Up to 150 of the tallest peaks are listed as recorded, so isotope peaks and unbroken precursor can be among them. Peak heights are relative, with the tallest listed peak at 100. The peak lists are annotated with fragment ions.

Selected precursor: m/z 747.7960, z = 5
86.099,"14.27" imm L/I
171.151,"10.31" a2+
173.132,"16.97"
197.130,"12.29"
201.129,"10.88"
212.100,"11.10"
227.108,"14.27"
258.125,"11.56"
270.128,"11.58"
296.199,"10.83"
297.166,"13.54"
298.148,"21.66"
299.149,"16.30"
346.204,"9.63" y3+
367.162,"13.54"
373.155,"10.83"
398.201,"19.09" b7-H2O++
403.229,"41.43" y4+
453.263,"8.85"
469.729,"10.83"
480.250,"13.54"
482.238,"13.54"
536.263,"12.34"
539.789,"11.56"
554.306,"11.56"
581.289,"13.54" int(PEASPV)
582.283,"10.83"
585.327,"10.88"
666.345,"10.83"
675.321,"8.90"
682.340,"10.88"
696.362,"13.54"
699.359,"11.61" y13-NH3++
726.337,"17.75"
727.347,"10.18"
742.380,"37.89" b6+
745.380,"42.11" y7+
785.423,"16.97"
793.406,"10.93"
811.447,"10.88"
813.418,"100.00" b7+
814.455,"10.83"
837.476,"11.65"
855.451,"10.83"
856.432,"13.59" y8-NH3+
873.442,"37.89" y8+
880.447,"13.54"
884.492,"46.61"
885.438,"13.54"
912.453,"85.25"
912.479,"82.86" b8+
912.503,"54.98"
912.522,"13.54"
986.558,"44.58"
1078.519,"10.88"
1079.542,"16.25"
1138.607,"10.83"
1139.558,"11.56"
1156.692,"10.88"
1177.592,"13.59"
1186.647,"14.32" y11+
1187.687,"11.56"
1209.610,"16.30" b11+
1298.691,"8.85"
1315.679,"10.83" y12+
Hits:
- VVEREEAVPEASPVTQAGASVITVETVIQENVGAQK, strong, 90%
Mods: none; Formula: C160H268N44O58; Calculated mass: 3733.9374 Da; Matched intensity: 38%; Backbone bonds with an ion: 10 of 35; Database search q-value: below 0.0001; Organism: Homo sapiens; Precursor neutral mass: 3733.944 Da; Order not shown by the fragments: V1-E6, P9-A11, S12-V24, T26-I28, E30-V32, A34-K36

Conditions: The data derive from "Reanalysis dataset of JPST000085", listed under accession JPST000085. The sample under study is from Homo sapiens. Recorded for this sample: strain: 585A1 induced pluripotent stem cell line; material: cells. Digestion was done with trypsin. Run on TripleTOF 5600.